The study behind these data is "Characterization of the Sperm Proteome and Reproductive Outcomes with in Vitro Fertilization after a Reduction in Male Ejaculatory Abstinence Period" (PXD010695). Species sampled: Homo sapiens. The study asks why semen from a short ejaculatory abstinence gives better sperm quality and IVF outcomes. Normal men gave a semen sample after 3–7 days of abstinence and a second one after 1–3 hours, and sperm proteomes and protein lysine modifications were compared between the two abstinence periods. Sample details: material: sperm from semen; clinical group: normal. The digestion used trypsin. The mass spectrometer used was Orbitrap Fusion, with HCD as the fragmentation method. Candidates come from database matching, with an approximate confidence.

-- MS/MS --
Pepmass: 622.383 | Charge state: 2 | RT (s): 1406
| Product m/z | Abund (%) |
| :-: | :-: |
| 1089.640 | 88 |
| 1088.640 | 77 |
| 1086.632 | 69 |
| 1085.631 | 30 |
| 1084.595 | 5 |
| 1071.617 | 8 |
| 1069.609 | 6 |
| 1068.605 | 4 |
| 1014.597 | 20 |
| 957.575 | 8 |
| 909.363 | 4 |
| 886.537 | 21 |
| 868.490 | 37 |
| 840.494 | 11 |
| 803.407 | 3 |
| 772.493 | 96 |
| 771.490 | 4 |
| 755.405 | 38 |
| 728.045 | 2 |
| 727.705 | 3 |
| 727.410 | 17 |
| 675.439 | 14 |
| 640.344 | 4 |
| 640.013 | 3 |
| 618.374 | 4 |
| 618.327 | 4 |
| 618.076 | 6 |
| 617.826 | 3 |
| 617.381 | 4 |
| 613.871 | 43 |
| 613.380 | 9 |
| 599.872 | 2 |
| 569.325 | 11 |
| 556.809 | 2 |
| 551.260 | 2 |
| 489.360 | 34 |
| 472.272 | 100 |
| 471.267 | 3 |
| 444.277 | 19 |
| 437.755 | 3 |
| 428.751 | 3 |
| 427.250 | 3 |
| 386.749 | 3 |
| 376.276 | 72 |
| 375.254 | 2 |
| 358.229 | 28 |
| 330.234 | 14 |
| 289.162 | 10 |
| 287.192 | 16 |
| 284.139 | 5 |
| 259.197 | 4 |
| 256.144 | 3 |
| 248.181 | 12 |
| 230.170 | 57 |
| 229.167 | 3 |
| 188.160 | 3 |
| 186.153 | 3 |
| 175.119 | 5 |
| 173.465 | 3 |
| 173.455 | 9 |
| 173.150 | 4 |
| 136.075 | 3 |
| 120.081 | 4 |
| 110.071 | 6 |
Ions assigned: 472.272 [b3]; 772.493 [y4]; 376.276 [y1]; 230.170 [whole tag]; 613.871 [precursor-NH3++]; 755.405 [b5]; 868.490 [b6]; 489.360 [y2]; 358.229 [b2]; 886.537 [y5]; 444.277 [a3]; 727.410 [a5]; 287.192 [b1]; 675.439 [y3]; 330.234 [a2]; 840.494 [a6]; 569.325 [b4]; 613.380 [precursor-H2O++]; 957.575 [y6]; 284.139 [internal PW]; 259.197 [a1]; 386.749 [y4++]; 256.144 [internal PW-CO]
Proposed sequence: [TMT6plex]-GANPWIK[TMT6plex] (99%)
Modifications: a TMT 6/10/11-plex tag on the N-terminus and a TMT 6/10/11-plex tag on K7; Backbone bonds with an ion: 6 of 6; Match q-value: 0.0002; From protein: Pyruvate dehydrogenase E1 component subunit alpha, testis-specific form, mitochondrial (PDHA2, P29803); Position in protein: 377-383; Species: Homo sapiens; Precursor neutral mass: 1242.751 Da; Residues the ladder does not order: none